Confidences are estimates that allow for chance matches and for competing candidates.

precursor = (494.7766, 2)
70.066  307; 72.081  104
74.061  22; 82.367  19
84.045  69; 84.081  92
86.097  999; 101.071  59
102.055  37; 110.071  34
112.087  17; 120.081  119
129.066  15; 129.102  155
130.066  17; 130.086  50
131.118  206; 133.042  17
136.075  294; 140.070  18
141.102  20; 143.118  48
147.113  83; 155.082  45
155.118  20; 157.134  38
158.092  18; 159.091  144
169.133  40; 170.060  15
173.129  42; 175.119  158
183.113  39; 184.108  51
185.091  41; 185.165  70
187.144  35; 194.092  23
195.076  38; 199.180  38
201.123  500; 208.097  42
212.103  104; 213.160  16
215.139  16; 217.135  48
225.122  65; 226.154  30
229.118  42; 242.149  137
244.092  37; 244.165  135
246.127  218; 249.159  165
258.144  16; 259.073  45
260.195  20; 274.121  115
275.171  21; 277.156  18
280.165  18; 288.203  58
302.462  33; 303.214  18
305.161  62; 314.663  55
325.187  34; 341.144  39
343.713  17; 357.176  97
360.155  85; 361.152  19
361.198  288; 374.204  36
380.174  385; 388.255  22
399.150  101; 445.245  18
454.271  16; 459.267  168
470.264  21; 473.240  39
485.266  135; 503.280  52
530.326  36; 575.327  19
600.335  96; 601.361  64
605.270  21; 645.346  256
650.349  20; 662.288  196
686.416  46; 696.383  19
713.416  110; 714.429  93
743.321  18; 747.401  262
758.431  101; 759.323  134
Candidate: LQPFDLQK (very strong)
Modified residues: none
Molecular formula: C46H73N11O13
Monoisotopic mass: 987.5389 Da
Precursor error: -0.3 ppm
Matched intensity: 33%
Cleavages seen: 6 of 7
Order not fixed by the main ion series: L1-Q2
Fragment assignments:
70.066 P immonium
84.045 Q-17 immonium
84.081 K-17 immonium
86.097 L/I immonium
101.071 Q immonium
120.081 F immonium
129.102 y1-18
130.086 y1-17
147.113 y1
225.122 b2-17
242.149 b2
258.144 y2-17
275.171 y2
357.176 DLQ internal
360.155 PFD internal
374.204 y6^2+
388.255 y3
473.240 PFDL internal
485.266 y4-18
503.280 y4
650.349 y5
747.401 y6

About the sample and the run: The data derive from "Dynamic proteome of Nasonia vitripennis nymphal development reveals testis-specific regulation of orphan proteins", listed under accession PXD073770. The analysed material came from Nasonia vitripennis. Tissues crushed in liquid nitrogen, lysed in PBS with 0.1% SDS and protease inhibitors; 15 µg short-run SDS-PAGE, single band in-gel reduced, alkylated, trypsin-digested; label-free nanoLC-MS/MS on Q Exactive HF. Cleavage enzyme: trypsin. Run on Q Exactive HF.